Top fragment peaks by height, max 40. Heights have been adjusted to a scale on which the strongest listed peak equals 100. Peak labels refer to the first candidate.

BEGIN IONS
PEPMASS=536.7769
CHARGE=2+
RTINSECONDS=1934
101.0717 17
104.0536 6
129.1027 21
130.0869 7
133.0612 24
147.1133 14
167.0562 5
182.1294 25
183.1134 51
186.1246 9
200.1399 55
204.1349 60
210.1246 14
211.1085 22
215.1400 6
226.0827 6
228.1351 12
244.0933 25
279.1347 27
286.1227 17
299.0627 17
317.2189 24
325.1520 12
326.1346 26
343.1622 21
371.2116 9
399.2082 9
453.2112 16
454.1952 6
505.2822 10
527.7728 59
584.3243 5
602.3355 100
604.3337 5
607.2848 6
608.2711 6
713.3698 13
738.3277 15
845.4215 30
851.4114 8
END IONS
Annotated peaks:
m/z 147.1133: y1 +K
m/z 204.1349: y2 +G
m/z 317.2189: y3 +I
m/z 505.2822: y5 +GM
m/z 602.3355: y6 +P
m/z 845.4215: y8 +DQ
m/z 228.1351: b2 +QV
m/z 343.1622: b3 +D
m/z 129.1027: y1-H2O
m/z 130.0869: y1-NH3
m/z 186.1246: y2-H2O
m/z 713.3698: y7-NH3
m/z 210.1246: b2-H2O
m/z 211.1085: b2-NH3
m/z 325.1520: b3-H2O
m/z 326.1346: b3-NH3
m/z 453.2112: b4-H2O
m/z 454.1952: b4-NH3
m/z 607.2848: b6-H2O
m/z 608.2711: b6-NH3
m/z 738.3277: b7-H2O
m/z 851.4114: b8-H2O
m/z 101.0717: a1
m/z 200.1399: a2
m/z 527.7728: prec-H2O++
m/z 244.0933: internal DQ
m/z 286.1227: internal PGM
m/z 399.2082: internal PGMI
m/z 104.0536: imm. M
Putative IDs:
* QVDQPGMIGK | 99%
Modified residues: none
Monoisotopic mass: 1071.5383 Da
Matched intensity: 78%
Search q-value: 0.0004
Taxon: Marchantia polymorpha
Neutral mass: 1071.539 Da

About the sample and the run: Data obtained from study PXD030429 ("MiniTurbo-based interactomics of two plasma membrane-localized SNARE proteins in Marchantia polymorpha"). This sample is of Marchantia polymorpha origin. Protease for the digest: trypsin. Mass spectrometer: Q Exactive. Fragmentation method: HCD.